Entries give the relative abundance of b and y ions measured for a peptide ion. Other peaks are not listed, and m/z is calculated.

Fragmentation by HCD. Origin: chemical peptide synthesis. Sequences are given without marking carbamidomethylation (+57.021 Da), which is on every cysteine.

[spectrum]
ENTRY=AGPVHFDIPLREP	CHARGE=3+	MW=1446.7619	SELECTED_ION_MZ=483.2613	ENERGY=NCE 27
116.07 20 [y1]; 129.07 370 [b2]; 226.12 30 [b3]; 362.67 60 [b7++]; 362.72 460 [y6++]; 420.23 30 [y7++]
462.25 50 [b5]; 514.30 230 [y4]; 562.30 549 [y9++]; 602.34 20 [b11++]; 611.83 130 [y10++]; 660.36 779 [y11++]
688.87 999 [y12++]; 724.44 789 [y6]; 839.46 140 [y7]; 986.53 160 [y8]; 1123.59 50 [y9]

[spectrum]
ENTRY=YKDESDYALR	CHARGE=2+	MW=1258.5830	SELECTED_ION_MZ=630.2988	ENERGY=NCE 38
175.12 240 [y1]; 288.20 40 [y2]; 292.17 90 [b2]; 359.24 60 [y3]; 407.19 70 [b3]; 522.30 490 [y4]
548.77 120 [y9++]; 637.33 70 [y5]; 724.36 270 [y6]; 853.41 360 [y7]; 968.43 999 [y8]; 1096.53 40 [y9]

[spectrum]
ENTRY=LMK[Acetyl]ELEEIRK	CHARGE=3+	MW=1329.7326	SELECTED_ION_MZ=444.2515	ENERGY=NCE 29
147.11 50 [y1]; 208.65 30 [y3++]; 245.13 60 [b2]; 272.64 20 [b4++]; 273.17 40 [y4++]; 303.21 90 [y2]
329.19 10 [b5++]; 337.70 20 [y5++]; 394.24 70 [y6++]; 415.24 130 [b3]; 416.30 210 [y3]; 458.76 80 [y7++]
543.81 999 [y8++]; 545.34 350 [y4]; 609.33 859 [y9++]; 657.36 60 [b5]; 674.38 340 [y5]; 787.47 370 [y6]
916.51 350 [y7]; 1086.62 40 [y8]

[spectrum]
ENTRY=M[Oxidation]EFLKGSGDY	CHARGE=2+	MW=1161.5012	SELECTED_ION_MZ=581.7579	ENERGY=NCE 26
182.08 889 [y1]; 277.09 689 [b2]; 297.11 250 [y2]; 354.13 70 [y3]; 424.15 619 [b3]; 441.16 30 [y4]
443.72 40 [y8++]; 491.22 539 [b9++]; 498.18 130 [y5]; 537.24 150 [b4]; 626.28 539 [y6]; 665.33 40 [b5]
722.35 40 [b6]; 739.36 629 [y7]; 809.39 100 [b7]; 866.41 100 [b8]; 886.43 999 [y8]; 981.43 500 [b9]
1015.47 160 [y9]

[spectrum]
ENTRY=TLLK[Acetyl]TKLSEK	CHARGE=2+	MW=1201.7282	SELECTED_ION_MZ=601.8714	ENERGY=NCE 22
147.11 180 [y1]; 215.14 400 [b2]; 276.16 50 [y2]; 328.22 100 [b3]; 363.19 130 [y3]; 438.26 110 [y7++]
476.27 110 [y4]; 494.81 999 [y8++]; 498.33 140 [b4]; 551.35 160 [y9++]; 599.38 80 [b5]; 604.37 90 [y5]
705.41 360 [y6]; 727.47 30 [b6]; 840.56 110 [b7]; 875.52 340 [y7]; 927.59 60 [b8]; 988.60 490 [y8]
1056.63 160 [b9]

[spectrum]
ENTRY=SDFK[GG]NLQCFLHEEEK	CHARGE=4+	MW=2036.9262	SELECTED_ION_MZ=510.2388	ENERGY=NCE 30
147.11 380 [y1]; 203.07 739 [b2]; 276.16 280 [y2]; 336.15 80 [y5++]; 350.13 70 [b3]; 405.20 130 [y3]
466.23 160 [y7++]; 474.23 80 [b7++]; 534.24 260 [y4]; 546.24 999 [y8++]; 563.61 210 [y12+++]; 592.27 170 [b4]
610.27 480 [y9++]; 612.63 460 [y13+++]; 666.82 200 [y10++]; 671.30 679 [y5]; 706.32 230 [b5]; 723.84 290 [y11++]
784.38 370 [y6]; 819.40 70 [b6]; 931.45 190 [y7]; 1091.48 180 [y8]

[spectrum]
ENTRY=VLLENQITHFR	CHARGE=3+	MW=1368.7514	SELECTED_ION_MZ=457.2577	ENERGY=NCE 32
175.12 210 [y1]; 213.16 400 [b2]; 230.13 30 [y3++]; 280.65 30 [y4++]; 322.19 270 [y2]; 326.24 20 [b3]
337.19 20 [y5++]; 401.22 30 [y6++]; 458.24 260 [y7++]; 459.25 370 [y3]; 522.76 210 [y8++]; 560.29 999 [y4]
579.31 320 [y9++]; 598.33 40 [b10++]; 635.85 80 [y10++]; 673.38 539 [y5]; 801.44 240 [y6]; 915.48 400 [y7]
1044.52 200 [y8]; 1157.61 10 [y9]